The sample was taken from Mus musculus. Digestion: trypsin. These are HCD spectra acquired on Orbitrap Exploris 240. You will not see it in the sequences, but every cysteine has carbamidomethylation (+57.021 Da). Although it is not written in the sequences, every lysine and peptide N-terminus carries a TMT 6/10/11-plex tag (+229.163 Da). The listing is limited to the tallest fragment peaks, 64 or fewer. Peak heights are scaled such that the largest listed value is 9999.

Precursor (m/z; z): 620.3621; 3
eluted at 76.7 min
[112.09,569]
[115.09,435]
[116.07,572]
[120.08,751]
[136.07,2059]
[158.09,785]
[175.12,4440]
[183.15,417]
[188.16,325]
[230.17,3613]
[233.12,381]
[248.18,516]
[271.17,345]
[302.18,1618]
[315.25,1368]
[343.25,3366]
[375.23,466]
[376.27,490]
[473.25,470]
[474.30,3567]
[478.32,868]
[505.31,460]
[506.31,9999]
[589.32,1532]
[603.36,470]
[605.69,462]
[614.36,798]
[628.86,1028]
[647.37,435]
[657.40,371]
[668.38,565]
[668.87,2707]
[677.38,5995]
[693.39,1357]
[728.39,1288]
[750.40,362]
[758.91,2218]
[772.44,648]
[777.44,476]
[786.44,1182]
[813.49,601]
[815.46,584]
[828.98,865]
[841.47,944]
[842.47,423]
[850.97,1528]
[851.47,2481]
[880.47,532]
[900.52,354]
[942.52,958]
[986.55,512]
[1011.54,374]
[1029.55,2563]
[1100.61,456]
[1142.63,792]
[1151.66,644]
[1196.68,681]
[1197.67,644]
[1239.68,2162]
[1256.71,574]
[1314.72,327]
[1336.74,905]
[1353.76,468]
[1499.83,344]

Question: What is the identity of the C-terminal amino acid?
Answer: Arginine, R.

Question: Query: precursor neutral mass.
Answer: By the relation M = (m/z − 1.00728) × 3, M is 1858.064 Da.

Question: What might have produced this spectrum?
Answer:
1. LYPPLSTIRDVSLR (very strong)

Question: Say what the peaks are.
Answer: imm(R-NH3) 112.09, imm(Y) 136.07, y_1-NH3 158.09, y_1 175.12, whole tag 230.17, y_2-NH3 271.17, a_1 315.25, b_1 343.25, y_3 375.23, y_4 474.30, a_2 478.32, b_2 506.31, y_5 589.32, b_3 603.36, p-H2O^3+ 614.36, y_11^2+ 628.86, y_12-H2O^2+ 668.38, y_12-NH3^2+ 668.87, y_12^2+ 677.38, b_10^2+ 693.39, y_6-NH3 728.39, y_13-NH3^2+ 750.40, y_13^2+ 758.91, b_12-H2O^2+ 777.44, b_12^2+ 786.44, b_5 813.49, y_7-NH3 841.47, b_6 900.52, y_8-NH3 942.52, y_9-NH3 1029.55, y_10-NH3 1142.63, y_11-NH3 1239.68, y_11 1256.71, y_12-NH3 1336.74, y_12 1353.76

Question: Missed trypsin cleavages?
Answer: Uncut after R9; total 1.